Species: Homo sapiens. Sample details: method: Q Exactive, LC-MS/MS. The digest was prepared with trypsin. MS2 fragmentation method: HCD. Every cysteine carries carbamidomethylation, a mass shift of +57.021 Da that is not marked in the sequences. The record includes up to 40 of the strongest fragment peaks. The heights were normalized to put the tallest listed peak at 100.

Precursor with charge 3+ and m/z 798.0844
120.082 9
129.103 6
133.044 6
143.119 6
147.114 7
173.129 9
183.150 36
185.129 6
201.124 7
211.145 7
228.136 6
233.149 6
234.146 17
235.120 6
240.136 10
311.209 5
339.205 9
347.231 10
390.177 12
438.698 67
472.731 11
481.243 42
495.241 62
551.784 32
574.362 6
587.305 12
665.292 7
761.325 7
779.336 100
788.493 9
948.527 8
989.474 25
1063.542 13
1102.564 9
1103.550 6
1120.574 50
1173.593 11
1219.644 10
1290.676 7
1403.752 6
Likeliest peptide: HPDSDLNPILAVGN[Deamidated]CTLNLLSK - 0.99
Modified residues: deamidation on N14
Chemical formula: C103H170N28O35S
Cleavages seen: 15 of 21
Source protein: Aldehyde oxidase (AOX1, Q06278)
Species: Homo sapiens
Matched peaks: 779.336 = b7, 438.698 = b8^2, 495.241 = b9^2, 1120.574 = y10, 183.150 = internal PI-CO, 551.784 = b10^2, 989.474 = b9, 234.146 = y2, 1063.542 = y9, 587.305 = b11^2, 390.177 = b7^2, 1173.593 = b11, 1219.644 = y11, 347.231 = y3, 173.129 = internal LS-CO, 788.493 = y7, 1102.564 = b10, 948.527 = y8, 147.114 = y1, 1290.676 = y12, 211.145 = internal PI, 761.325 = b7-H2O, 665.292 = b6, 201.124 = internal LS, 228.136 = internal LN, 129.103 = y1-H2O, 1103.550 = y10-NH3, 574.362 = y5, 235.120 = b2, 133.044 = imm C(cam), 185.129 = internal LA, 1403.752 = y13